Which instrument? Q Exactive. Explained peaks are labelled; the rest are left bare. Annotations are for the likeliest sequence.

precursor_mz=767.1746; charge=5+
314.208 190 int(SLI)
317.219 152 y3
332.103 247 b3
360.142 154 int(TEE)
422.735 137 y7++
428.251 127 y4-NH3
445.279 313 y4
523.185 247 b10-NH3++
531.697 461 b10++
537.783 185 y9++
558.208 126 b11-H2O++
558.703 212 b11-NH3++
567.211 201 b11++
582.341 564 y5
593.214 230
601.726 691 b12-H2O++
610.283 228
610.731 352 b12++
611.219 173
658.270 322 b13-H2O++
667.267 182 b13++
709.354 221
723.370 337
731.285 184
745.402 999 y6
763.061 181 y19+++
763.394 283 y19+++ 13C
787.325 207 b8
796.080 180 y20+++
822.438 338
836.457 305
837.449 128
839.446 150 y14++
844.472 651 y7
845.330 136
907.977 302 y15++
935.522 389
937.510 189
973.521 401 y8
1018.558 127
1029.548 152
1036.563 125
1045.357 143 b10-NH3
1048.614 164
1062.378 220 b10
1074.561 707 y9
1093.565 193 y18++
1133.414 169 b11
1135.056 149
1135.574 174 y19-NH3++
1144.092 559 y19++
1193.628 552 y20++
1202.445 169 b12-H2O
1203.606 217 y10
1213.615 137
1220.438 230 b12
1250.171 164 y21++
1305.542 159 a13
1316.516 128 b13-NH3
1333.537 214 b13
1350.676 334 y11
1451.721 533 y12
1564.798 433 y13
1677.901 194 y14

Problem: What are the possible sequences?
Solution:
1) C(+57.02)GNGGRANC(+57.02)DASLIVTEELHLITFETEVYHQGLK	confident

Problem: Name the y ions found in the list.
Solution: y3, y4, y5, y6, y7, y8, y9, y10, y11, y12, y13, y14, y15, y18, y19, y20 and y21.

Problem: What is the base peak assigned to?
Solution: The peak at m/z 745.402 is y6: the last 6 residues (YHQGLK), charge 1+.

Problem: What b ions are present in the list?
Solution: b3, b8, b10, b11, b12 and b13.